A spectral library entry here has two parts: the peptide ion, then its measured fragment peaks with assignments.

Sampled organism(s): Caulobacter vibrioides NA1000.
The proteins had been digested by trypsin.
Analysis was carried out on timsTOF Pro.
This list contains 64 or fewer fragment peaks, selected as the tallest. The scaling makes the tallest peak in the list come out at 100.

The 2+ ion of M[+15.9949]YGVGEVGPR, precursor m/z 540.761
	241.0915,6
	247.1081,6 (b2-CH4SO)
	261.1086,5
	276.0943,8
	283.1122,15 (a2)
	289.0324,6
	311.2104,6
	312.1106,7
	329.1959,8 (y3)
	330.1361,8
	339.2000,8
	368.1288,11 (b3)
	369.1245,8
	385.7077,12 (y8²⁺)
	388.1996,5
	410.1761,6
	419.6881,8
	424.2192,7
	428.2566,6 (y4)
	433.1103,6
	448.0835,5
	460.1808,7
	467.1901,10 (b4)
	484.7296,12
	496.7155,7
	508.7620,17 (parent-CH4SO²⁺)
	509.2628,32
	512.1823,6
	514.2377,7
	515.2689,6
	523.2178,5
	544.2040,6
	557.2284,5
	557.3069,5 (y5)
	570.1951,6
	577.2993,5
	579.2756,8
	604.2290,17
	605.8009,7
	608.3251,7
	611.8374,6
	614.3208,91 (y6)
	620.3073,5
	622.8260,6
	654.8297,6
	683.3814,6
	713.3981,11 (y7)
	723.3674,12
	735.3142,6
	735.3400,6
	749.4103,5
	770.4160,96 (y8)
	770.4445,5
	794.4136,7
	795.4051,12
	881.4393,100
	883.4627,8
	887.3688,6
	891.4207,6
	898.4125,7
	933.4814,6 (y9)
	943.4695,42
	945.4719,6
	951.4701,7
Confidence: almost certain

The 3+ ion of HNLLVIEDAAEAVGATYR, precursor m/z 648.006
	199.0803,4
	245.0741,12
	282.1392,4
	313.1465,4
	341.1422,4
	345.6611,6
	358.1515,4
	358.1630,15 (internal IED)
	366.1914,3
	410.7408,5
	415.1653,4
	421.1394,4
	439.2346,18 (y3)
	457.2268,4 (internal VIED)
	457.7314,4
	459.1927,4
	467.7458,4 (b8²⁺)
	468.7577,8
	469.2401,3 (y9²⁺)
	478.2776,14 (b4)
	490.2711,4
	503.2697,14 (b9²⁺)
	503.7721,22
	506.1295,3
	510.2589,6 (y4)
	516.1894,5
	530.7751,5
	539.9163,6
	553.3625,4
	567.2891,100 (y5)
	567.7135,4
	577.3226,6
	577.3460,62 (b5)
	589.1805,3
	603.3031,18 (b11²⁺)
	612.2654,9
	629.8323,4 (b12-H2O²⁺)
	635.1328,4
	641.9993,4 (parent-H2O³⁺)
	650.3233,4
	652.2429,3
	666.3538,58 (y6)
	668.2971,8
	674.3870,4
	675.3578,4
	689.8750,6
	690.4265,42 (b6)
	737.3934,41 (y7)
	772.9429,3
	781.2327,3
	799.9188,4
	819.4746,8 (b7)
	836.9454,4 (y16-H2O²⁺)
	844.3647,5
	855.4764,4
	866.4387,12 (y8)
	919.4682,5 (y9-H2O)
	934.5057,27 (b8)
	937.4761,23 (y9)
	1005.5366,16 (b9)
	1049.4873,3
	1070.5680,4
	1076.5723,37 (b10)
	1276.6593,17 (b12)
Confidence: almost certain